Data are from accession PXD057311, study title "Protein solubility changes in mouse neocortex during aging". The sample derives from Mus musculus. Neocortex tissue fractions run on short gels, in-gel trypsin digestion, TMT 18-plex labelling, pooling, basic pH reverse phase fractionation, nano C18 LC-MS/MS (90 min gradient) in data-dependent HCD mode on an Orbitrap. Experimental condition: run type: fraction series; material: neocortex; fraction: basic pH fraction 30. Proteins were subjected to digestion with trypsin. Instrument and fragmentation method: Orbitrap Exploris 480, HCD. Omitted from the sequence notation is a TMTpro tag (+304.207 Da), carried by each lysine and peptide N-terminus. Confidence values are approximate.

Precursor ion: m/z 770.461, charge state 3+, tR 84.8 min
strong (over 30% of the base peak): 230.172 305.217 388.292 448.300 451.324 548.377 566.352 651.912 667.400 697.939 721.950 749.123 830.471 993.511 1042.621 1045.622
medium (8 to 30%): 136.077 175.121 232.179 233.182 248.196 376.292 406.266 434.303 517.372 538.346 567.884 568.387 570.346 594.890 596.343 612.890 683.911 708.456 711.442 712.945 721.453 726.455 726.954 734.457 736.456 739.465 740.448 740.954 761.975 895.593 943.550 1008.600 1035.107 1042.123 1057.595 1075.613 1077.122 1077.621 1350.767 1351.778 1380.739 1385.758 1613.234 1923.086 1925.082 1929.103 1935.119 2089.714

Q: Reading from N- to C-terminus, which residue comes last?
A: K, lysine.

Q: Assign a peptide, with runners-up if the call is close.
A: TGKPM(ox)INLYTDK
Confidence: 0.99

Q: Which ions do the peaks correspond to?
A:
451.324	y1+
667.400	y3+
305.217	whole tag
830.471	y4+
749.123	prec-CH4SO+++
566.352	y2+
448.300	b3++
895.593	b3+
1351.778	y9-CH4SO+ isotope
683.911	b7++
1350.767	y9-CH4SO+
406.266	b1+
1057.595	y6+
136.077	imm. Y
570.346	b5++
740.954	b8++ isotope
943.550	y5+
740.448	b8++